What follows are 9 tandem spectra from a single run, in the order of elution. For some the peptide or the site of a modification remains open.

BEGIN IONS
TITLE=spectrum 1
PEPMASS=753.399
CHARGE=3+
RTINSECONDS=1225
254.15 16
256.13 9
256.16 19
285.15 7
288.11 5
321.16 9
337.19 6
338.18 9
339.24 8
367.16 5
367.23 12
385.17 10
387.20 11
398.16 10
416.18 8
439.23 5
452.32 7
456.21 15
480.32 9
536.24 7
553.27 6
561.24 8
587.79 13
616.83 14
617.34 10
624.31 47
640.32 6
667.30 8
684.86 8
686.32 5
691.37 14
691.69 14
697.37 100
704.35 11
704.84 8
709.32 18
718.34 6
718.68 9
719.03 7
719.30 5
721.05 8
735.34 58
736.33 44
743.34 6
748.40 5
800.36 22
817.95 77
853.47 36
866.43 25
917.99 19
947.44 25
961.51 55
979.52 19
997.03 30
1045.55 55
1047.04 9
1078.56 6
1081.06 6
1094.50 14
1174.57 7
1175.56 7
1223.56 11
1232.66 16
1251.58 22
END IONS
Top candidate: PAPASEAPAARPAAASGSPAELLR (0.90)
Peak assignments: {"PAS internal": 256.13, "b(4)+": 337.19, "PASE internal": 385.17, "PASEA internal": 456.21, "y(22)+++": 697.37, "y(23)+++": 721.05, "y(17)++": 817.95, "y(18)++": 853.47, "y(19)++": 917.99, "y(20)++": 961.51, "y(21)++": 997.03, "y(22)++": 1045.55, "y(23)++": 1081.06}

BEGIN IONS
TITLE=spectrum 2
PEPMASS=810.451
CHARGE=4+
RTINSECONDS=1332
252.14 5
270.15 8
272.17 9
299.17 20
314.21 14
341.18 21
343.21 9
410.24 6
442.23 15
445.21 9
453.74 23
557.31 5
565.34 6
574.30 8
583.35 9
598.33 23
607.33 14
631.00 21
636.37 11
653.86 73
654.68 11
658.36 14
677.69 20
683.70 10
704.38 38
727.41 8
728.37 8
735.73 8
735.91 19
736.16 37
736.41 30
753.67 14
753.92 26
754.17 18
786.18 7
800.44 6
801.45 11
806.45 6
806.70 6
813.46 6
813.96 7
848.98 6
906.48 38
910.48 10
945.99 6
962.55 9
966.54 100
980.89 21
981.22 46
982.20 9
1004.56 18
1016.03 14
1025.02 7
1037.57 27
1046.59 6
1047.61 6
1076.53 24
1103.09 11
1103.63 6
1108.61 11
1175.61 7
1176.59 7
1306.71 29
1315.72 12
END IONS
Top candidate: VQAPVAAQKPK[+226.0776]PKAPSVPALQPEHSAIPR (0.15); VQAPVAAQK[+226.0776]PKPKAPSVPALQPEHSAIPR (0.10); VQAPVAAQKPKPK[+226.0776]APSVPALQPEHSAIPR (0.10)
The doubt is over which residue is modified.
Peak assignments (first sequence): {"y(2)+": 272.17, "b(3)+": 299.17, "PALQ internal": 410.24, "y(8)++": 453.74, "y(16)+++": 557.31, "PSVPAL internal": 565.34, "y(12)++": 658.36, "y(26)++++": 735.91, "y(26)++++ isotope": 736.16, "y(26)++++ 2nd isotope": 736.41, "y(27)++++": 753.67, "y(27)++++ isotope": 753.92, "y(27)++++ 2nd isotope": 754.17, "y(8)+": 906.48, "b(17)++": 962.55, "y(26)+++": 980.89, "y(26)+++ isotope": 981.22, "y(27)+++": 1004.56, "b(19)++": 1046.59, "y(12)+": 1315.72}

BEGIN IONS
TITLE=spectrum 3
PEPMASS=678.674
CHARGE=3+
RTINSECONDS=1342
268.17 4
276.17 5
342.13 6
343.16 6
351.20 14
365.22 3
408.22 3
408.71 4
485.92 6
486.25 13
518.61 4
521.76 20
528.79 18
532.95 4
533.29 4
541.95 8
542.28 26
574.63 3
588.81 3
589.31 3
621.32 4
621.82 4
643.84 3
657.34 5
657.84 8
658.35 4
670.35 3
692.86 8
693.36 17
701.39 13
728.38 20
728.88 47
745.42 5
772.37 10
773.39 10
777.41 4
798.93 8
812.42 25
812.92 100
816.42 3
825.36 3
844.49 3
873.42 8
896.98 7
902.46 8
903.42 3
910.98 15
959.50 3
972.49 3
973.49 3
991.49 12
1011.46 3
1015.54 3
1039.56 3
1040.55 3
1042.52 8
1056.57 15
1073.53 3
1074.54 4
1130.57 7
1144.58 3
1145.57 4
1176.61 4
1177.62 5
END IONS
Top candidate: KVEVC[+57.0215]LFDPEDPAKETR with an M+1 precursor (0.80)
Peak assignments: {"y(2)+": 276.17, "y(6)++": 351.20, "y(7)++": 408.71, "y(9)++": 521.76, "y(6)+": 701.39, "y(7)+": 816.42, "y(15)++": 903.42, "b(8)-H2O+": 973.49, "b(8)+": 991.49, "y(9)+": 1042.52}

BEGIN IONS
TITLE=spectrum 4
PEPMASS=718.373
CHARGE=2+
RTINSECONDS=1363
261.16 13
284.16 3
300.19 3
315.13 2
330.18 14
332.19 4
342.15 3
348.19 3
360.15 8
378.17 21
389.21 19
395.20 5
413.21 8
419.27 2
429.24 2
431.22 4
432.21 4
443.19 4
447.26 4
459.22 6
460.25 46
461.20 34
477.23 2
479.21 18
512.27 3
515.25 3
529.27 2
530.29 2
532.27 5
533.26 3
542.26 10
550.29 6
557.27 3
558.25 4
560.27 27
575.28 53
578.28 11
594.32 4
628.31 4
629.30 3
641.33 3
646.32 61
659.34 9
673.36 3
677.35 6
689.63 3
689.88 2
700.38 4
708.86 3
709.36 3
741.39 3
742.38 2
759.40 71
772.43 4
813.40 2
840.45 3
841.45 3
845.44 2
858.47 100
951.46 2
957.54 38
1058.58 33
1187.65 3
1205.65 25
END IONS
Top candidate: TEFTVVLAN[+0.9840]AGANK (0.99)
Peak assignments: {"y(2)+": 261.16, "TVV internal": 300.19, "AN[+0.9840]AG internal": 315.13, "FTV-H2O internal": 330.18, "y(3)+": 332.19, "FTV internal": 348.19, "b(3)-H2O+": 360.15, "b(3)+": 378.17, "y(4)+": 389.21, "FTVV internal": 447.26, "y(5)+": 460.25, "b(4)-H2O+": 461.20, "EFTV internal": 477.23, "b(4)+": 479.21, "a(5)+": 550.29, "y(6)-NH3+": 558.25, "b(5)-H2O+": 560.27, "y(6)+": 575.28, "b(5)+": 578.28, "y(12)-H2O++": 594.32, "y(7)+": 646.32, "b(6)-H2O+": 659.34, "b(6)+": 677.35, "p-H2O++": 709.36, "y(8)+": 759.40, "b(7)-H2O+": 772.43, "y(9)-NH3+": 841.45, "y(9)+": 858.47, "y(10)+": 957.54, "y(11)+": 1058.58, "y(12)-H2O+": 1187.65, "y(12)+": 1205.65}

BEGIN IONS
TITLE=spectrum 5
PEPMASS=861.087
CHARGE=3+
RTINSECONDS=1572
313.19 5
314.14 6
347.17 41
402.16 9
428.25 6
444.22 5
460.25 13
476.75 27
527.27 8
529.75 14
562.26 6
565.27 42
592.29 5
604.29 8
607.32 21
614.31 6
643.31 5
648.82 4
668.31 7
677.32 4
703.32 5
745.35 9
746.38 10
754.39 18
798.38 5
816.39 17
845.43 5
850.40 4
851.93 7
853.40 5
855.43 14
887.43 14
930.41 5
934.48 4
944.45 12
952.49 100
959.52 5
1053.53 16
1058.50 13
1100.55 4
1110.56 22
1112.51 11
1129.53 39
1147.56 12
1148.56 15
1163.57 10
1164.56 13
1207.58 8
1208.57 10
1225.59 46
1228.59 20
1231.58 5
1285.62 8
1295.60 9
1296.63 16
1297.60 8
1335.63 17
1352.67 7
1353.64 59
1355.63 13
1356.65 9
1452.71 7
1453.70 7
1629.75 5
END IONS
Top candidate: AKVEADMAAGNAVGANGTPTFFIN[+0.9840]GR with an M+1 precursor (0.90)
Peak assignments: {"AAGN internal": 314.14, "y(3)+": 347.17, "b(4)+": 428.25, "b(9)++": 444.22, "y(4)+": 460.25, "y(8)++": 476.75, "y(9)++": 527.27, "b(11)++": 529.75, "b(12)++": 565.27, "y(11)-NH3++": 604.29, "y(5)+": 607.32, "b(6)+": 614.31, "b(14)++": 643.31, "y(13)-NH3++": 668.31, "b(7)+": 745.35, "y(6)+": 754.39, "b(8)-H2O+": 798.38, "b(8)+": 816.39, "y(7)+": 855.43, "b(9)+": 887.43, "y(8)-H2O+": 934.48, "b(10)+": 944.45, "y(8)+": 952.49, "y(9)+": 1053.53, "b(11)+": 1058.50, "y(10)+": 1110.56, "b(12)-NH3+": 1112.51, "b(12)+": 1129.53, "y(11)-NH3+": 1207.58, "y(11)-NH3+ isotope": 1208.57, "b(13)+": 1228.59, "b(14)+": 1285.62, "y(13)-NH3+": 1335.63, "y(13)+": 1352.67, "b(15)+": 1356.65, "b(16)-H2O+": 1452.71, "b(16)-NH3+": 1453.70}

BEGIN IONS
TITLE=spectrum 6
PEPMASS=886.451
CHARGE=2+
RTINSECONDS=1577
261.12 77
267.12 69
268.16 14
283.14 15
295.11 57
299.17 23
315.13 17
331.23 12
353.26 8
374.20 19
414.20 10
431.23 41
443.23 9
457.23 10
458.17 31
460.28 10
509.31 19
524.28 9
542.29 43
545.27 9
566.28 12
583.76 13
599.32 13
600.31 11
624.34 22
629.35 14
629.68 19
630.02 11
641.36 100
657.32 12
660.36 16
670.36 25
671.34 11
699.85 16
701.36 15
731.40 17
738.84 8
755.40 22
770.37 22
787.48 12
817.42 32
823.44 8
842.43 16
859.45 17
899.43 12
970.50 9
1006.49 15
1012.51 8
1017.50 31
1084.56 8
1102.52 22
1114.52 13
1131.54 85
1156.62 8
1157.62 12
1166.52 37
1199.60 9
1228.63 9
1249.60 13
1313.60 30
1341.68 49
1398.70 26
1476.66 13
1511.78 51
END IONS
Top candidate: GAADKVGAFAENPLGLQN (0.99)
Peak assignments: {"y(2)+": 261.12, "GLQ internal": 299.17, "b(4)+": 315.13, "y(3)+": 374.20, "y(4)-NH3+": 414.20, "y(4)+": 431.23, "b(5)+": 443.23, "b(6)-H2O+": 524.28, "b(6)+": 542.29, "b(12)++": 566.28, "b(7)+": 599.32, "y(6)-NH3+": 624.34, "y(6)+": 641.36, "b(8)+": 670.36, "b(14)++": 671.34, "b(15)++": 699.85, "y(7)+": 755.40, "b(9)+": 817.42, "b(11)+": 1017.50, "b(12)-NH3+": 1114.52, "b(12)+": 1131.54, "b(14)+": 1341.68, "b(15)+": 1398.70, "b(16)+": 1511.78}

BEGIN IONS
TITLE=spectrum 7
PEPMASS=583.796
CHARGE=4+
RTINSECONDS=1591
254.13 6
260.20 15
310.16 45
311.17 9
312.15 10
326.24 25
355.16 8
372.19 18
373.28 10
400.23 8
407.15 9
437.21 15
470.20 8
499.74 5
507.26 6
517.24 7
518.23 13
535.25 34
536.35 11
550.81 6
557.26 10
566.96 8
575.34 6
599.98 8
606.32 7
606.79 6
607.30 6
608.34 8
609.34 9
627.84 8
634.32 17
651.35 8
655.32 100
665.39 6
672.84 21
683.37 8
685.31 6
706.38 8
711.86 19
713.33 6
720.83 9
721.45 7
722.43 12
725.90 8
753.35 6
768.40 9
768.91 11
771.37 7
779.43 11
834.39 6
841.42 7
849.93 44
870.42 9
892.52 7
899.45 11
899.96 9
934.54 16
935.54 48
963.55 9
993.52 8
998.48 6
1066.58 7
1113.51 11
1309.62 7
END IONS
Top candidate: KDQYVK[+226.0776]DEHALNEYLLK (0.90)
Peak assignments: {"y(2)+": 260.20, "b(3)-NH3+": 355.16, "b(3)+": 372.19, "y(3)+": 373.28, "a(4)+": 507.26, "b(4)-H2O+": 517.24, "b(4)-NH3+": 518.23, "b(4)+": 535.25, "y(4)+": 536.35, "y(9)++": 550.81, "y(12)+++": 566.96, "y(13)+++": 599.98, "y(10)-H2O++": 606.32, "b(5)+": 634.32, "y(5)+": 665.39, "y(11)++": 672.84, "b(9)++": 685.31, "b(10)++": 720.83, "y(6)+": 779.43, "b(12)++": 834.39, "y(12)-NH3++": 841.42, "y(12)++": 849.93, "y(7)+": 892.52, "y(8)+": 963.55}

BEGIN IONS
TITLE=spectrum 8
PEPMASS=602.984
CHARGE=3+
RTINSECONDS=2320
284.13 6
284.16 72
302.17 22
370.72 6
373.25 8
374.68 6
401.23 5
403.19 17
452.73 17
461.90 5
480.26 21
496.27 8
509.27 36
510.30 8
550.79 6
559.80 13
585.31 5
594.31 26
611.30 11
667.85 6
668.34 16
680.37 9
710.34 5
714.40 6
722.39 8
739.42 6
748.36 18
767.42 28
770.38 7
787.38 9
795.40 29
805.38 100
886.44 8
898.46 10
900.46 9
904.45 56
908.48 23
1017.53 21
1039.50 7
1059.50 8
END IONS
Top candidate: IHFVGNVMIDSLFASR with an M+1 precursor (0.90)
Peak assignments: {"y(4)+": 480.26, "b(6)+": 668.34, "y(6)+": 680.37, "a(7)+": 739.42, "b(7)+": 767.42, "y(7)+": 795.40, "b(8)+": 898.46, "y(8)+": 908.48}

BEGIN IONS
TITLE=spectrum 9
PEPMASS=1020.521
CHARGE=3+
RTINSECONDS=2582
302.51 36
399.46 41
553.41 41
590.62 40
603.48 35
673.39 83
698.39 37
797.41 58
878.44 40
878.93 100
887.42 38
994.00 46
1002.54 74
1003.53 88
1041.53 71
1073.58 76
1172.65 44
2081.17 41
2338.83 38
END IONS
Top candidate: ANTENLERLPPEDLYMVASELGAAIVDK with an M+1 precursor (0.60)
Peak assignments: {"y(7)+": 673.39, "b(15)++": 878.44, "b(15)++ isotope": 878.93, "y(10)+": 1002.54, "b(9)+": 1041.53, "y(11)+": 1073.58, "y(12)+": 1172.65}

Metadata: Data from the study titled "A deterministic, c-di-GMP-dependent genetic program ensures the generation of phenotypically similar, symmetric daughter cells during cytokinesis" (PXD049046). Source organism: Myxococcus xanthus. Experimental condition: material: cells; treatment: biotin 100 µM and cephalexin 35 µg/ml; time: 4 h; medium: 1% CTT liquid medium; extract: streptavidin enrichment of biotinylated proteins, on-bead tryptic digest. The digest was prepared with trypsin. Spectra were acquired by HCD fragmentation; the instrument was Orbitrap Exploris 480.